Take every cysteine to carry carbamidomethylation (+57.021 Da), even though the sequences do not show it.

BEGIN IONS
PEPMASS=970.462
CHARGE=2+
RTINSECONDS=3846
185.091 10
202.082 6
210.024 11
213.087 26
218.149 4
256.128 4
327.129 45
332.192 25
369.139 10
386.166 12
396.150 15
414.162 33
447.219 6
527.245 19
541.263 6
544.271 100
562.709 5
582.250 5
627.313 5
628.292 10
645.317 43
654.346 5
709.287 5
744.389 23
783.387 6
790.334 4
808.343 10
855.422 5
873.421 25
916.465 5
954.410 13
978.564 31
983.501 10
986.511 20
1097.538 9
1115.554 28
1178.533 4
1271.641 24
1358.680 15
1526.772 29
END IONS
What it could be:
1. PDNSPASGVEIEVTPDNAK (almost certain)
Modifications: none
Share of listed intensity explained: 86%
Backbone bonds with an ion: 14 of 18
Observed mass: 1938.909 Da
Peptide ends: one end was not made by the enzyme
Residues whose order the peaks leave open: P1-D2, P5-A6, G8-V9, A18-K19
Labelled peaks: y2+ = 218.149 | y3+ = 332.192 | y4+ = 447.219 | y5+ = 544.271 | y6+ = 645.317 | y7+ = 744.389 | y8+ = 873.421 | y9+ = 986.511 | y10+ = 1115.554 | y12+ = 1271.641 | y13+ = 1358.680 | y15+ = 1526.772 | b2+ = 213.087 | b3+ = 327.129 | b4+ = 414.162 | b6+ = 582.250 | b10+ = 954.410 | y5-NH3+ = 527.245 | y6-H2O+ = 627.313 | y6-NH3+ = 628.292 | y8-H2O+ = 855.422 | y10-H2O+ = 1097.538 | b4-H2O+ = 396.150 | b9-NH3+ = 808.343 | b12-H2O+ = 1178.533 | a2+ = 185.091 | a4+ = 386.166 | NS internal = 202.082 | SPA internal = 256.128 | PASGVE internal = 541.263

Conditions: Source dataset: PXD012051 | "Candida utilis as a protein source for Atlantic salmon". Taxon: Salmo salar. Conditions of this sample: material: blood plasma. Protein cleavage by trypsin. Instrument of acquisition: Q Exactive.